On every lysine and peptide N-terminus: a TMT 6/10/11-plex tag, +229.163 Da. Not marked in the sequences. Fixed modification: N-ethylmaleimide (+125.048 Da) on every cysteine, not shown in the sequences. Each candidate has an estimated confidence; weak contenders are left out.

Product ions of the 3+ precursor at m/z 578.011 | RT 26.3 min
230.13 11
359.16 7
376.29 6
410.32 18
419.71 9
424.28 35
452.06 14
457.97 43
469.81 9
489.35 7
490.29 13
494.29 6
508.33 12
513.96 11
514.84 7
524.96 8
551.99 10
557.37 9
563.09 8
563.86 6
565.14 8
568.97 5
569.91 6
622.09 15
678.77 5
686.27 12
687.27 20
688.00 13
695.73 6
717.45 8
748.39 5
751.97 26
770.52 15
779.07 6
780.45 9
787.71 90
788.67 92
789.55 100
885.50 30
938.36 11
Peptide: EMKPACIK (99%)
Modifications: only the fixed ones | Monoisotopic mass: 1731.0032 Da | Intensity explained: 33% | Neutral mass: 1731.011 Da | Order not shown by the fragments: none
Identified fragments: y1 at 376.29; y2 at 489.35; y3 at 717.45; y4 at 788.67; y5 at 885.50; y6++ at 622.09; y7++ at 687.27; b2 at 490.29; b3++ at 424.28; b5++ at 508.33

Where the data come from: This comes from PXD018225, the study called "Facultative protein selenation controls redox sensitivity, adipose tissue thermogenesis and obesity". Material from Mus musculus was analysed. The peptides result from digestion with trypsin. Tandem mass spectra were obtained on LTQ Orbitrap Velos by means of CID fragmentation. Fragment tolerance: 0.5 m/z.